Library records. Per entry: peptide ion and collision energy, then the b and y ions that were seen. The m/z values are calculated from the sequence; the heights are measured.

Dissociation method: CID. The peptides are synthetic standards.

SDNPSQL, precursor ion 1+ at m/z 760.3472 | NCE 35
	260.160  200 [y2]
	317.109  100 [b3]
	347.193  200 [y3]
	414.162  300 [b4]
	444.245  6001 [y4]
	501.194  900 [b5]
	558.288  2000 [y5]
	629.253  10000 [b6]

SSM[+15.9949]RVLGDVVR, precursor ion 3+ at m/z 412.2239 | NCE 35
	175.071  700 [b2]
	187.132  200 [y3++]
	239.608  200 [b4++]
	244.645  100 [y4++]
	273.156  200 [y5++]
	274.187  1100 [y2]
	289.142  1899 [b5++]
	329.698  700 [y6++]
	345.684  5601 [b6++]
	373.256  1300 [y3]
	374.195  1100 [b7++]
	379.232  100 [y7++]
	431.708  600 [b8++]
	457.283  1000 [y8++]
	478.208  400 [b4]
	481.242  500 [b9++]
	488.283  1400 [y4]
	530.800  3999 [y9++]
	545.304  10000 [y5]
	574.316  700 [y10++]
	577.276  1400 [b5]
	658.388  1600 [y6]
	690.360  300 [b6]
	747.382  100 [b7]

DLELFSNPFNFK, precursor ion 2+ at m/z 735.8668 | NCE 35
	229.118  652 [b2]
	294.181  1303 [y2]
	358.161  3042 [b3]
	408.224  1303 [y3]
	427.214  652 [y7++]
	471.245  4129 [b4]
	500.748  435 [y8++]
	555.293  1521 [y4]
	557.290  869 [y9++]
	618.313  5214 [b5]
	621.811  4565 [y10++]
	652.345  8258 [y5]
	678.353  2391 [y11++]
	705.345  6956 [b6]
	766.388  4565 [y6]
	819.388  3042 [b7]
	853.420  10000 [y7]
	916.441  1521 [b8]
	1000.489  8911 [y8]
	1063.510  1303 [b9]
	1113.573  3260 [y9]
	1177.552  2173 [b10]
	1242.615  652 [y10]
	1324.621  2173 [b11]

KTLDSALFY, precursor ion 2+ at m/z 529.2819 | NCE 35
	182.081  3501 [y1]
	329.150  7798 [y2]
	343.234  300 [b3]
	438.745  1801 [b8++]
	442.234  600 [y3]
	458.261  500 [b4]
	513.271  400 [y4]
	545.293  400 [b5]
	600.303  400 [y5]
	616.330  1000 [b6]
	715.330  300 [y6]
	729.414  9502 [b7]
	876.483  10000 [b8]